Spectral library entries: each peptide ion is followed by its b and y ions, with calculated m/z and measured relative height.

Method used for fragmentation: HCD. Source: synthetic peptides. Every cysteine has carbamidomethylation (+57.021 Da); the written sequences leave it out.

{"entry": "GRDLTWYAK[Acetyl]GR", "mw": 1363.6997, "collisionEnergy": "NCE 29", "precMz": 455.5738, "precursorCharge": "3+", "mzs": [175.119,201.627,214.130,232.140,237.145,272.148,318.677,329.157,365.188,402.246,442.241,473.283,543.289,636.346,729.368,822.426,892.431], "intensities": [60,20,20,140,40,20,80,60,20,340,90,999,400,639,340,70,40], "assignment": ["y1","y3++","b2","y2","y4++","b5++","y5++","b3","b6++","y3","b4","y4","b5","y5","b6","y6","b7"]}

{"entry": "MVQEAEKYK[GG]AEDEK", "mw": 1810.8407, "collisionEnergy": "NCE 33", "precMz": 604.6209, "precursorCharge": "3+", "mzs": [147.113,231.116,276.155,391.182,520.225,562.783,591.262,627.304,662.823,727.344,791.373,833.400,840.907,996.463,1124.558,1324.638], "intensities": [779,390,649,260,480,310,559,200,500,989,999,420,609,799,230,180], "assignment": ["y1","b2","y2","y3","y4","y8++","y5","y9++","y10++","y11++","y12++","y6","y13++","y7","y8","y10"]}

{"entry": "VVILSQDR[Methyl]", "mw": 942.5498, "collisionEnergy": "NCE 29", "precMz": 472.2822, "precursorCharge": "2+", "mzs": [189.135,199.144,304.162,312.228,373.214,432.220,519.252,632.336,745.420,844.489], "intensities": [90,470,10,120,30,50,539,629,999,80], "assignment": ["y1","b2","y2","b3","y6++","y3","y4","y5","y6","y7"]}

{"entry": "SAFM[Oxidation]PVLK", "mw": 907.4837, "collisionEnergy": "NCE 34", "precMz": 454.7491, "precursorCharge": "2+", "mzs": [147.113,159.076,260.197,302.180,306.145,359.265,375.715,453.180,456.318,603.353,750.422,821.459], "intensities": [150,270,290,10,120,40,120,30,999,260,290,30], "assignment": ["y1","b2","y2","y5++","b3","y3","y6++","b4","y4","y5","y6","y7"]}

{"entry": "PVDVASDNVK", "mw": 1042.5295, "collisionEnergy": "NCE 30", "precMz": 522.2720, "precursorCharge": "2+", "mzs": [147.113,197.128,246.181,312.155,360.224,411.224,475.251,482.261,562.283,569.293,633.320,684.320,732.389,798.363,847.416,897.431,946.484], "intensities": [100,310,30,340,70,90,40,40,160,10,370,40,210,40,999,20,310], "assignment": ["y1","b2","y2","b3","y3","b4","y4","b5","y5","b6","y6","b7","y7","b8","y8","b9","y9"]}

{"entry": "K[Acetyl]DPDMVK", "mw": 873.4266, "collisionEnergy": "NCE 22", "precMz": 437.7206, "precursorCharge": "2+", "mzs": [147.113,246.181,286.140,295.154,377.222,492.249,498.219,589.301,629.260,704.328,728.328], "intensities": [110,40,559,10,80,20,40,999,50,130,80], "assignment": ["y1","y2","b2","y5++","y3","y4","b4","y5","b5","y6","b6"]}

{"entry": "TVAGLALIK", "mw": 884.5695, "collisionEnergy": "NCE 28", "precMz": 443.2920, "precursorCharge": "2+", "mzs": [147.113,201.123,260.197,272.160,373.281,444.318,557.402,614.424,685.461,784.529], "intensities": [21,284,42,21,32,32,21,137,999,21], "assignment": ["y1","b2","y2","b3","y3","y4","y5","y6","y7","y8"]}

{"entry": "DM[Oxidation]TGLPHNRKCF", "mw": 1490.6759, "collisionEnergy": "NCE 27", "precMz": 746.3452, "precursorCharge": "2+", "mzs": [263.070,421.139,479.737,564.790,615.314,663.806,688.832,958.468], "intensities": [83,166,166,83,166,250,416,999], "assignment": ["b2","b4","y7++","y9++","y10++","b11++","y11++","y7"]}